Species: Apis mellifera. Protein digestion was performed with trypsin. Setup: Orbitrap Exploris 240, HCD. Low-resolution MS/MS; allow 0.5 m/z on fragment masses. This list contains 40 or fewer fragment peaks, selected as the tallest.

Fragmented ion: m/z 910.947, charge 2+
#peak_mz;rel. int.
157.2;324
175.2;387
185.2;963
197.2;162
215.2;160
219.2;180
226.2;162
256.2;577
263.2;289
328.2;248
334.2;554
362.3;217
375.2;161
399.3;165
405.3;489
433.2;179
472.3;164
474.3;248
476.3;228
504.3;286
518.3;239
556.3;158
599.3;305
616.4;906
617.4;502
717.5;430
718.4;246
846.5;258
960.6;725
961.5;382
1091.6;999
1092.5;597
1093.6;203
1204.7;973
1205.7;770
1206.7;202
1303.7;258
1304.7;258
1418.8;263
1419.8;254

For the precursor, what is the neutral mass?
1819.879 Da, found by subtracting 1.00728 from the m/z and multiplying the difference by 2.

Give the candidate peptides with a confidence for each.
IAAFDVLMNETPQSER (confidence 99%)

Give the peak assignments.
157.2 a2 or y1-H2O, 175.2 y1, 185.2 b2, 256.2 b3, 375.2 a4, 518.3 b5, 616.4 y5, 717.5 y6, 718.4 y6 iso1, 846.5 y7, 960.6 y8, 961.5 y8 iso1, 1091.6 y9, 1092.5 y9 iso1, 1204.7 y10, 1303.7 y11, 1304.7 y11 iso1, 1418.8 y12, 1419.8 y12 iso1

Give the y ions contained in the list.
y1, y5, y6, y7, y8, y9, y10, y11 and y12.

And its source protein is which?
Larval-specific very high density lipoprotein precursor (726182, A0A7M6UWP8), residues 585 to 600.

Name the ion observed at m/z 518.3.
Peak at m/z 518.3, assigned b5: the first 5 residues (IAAFD), charge 1+.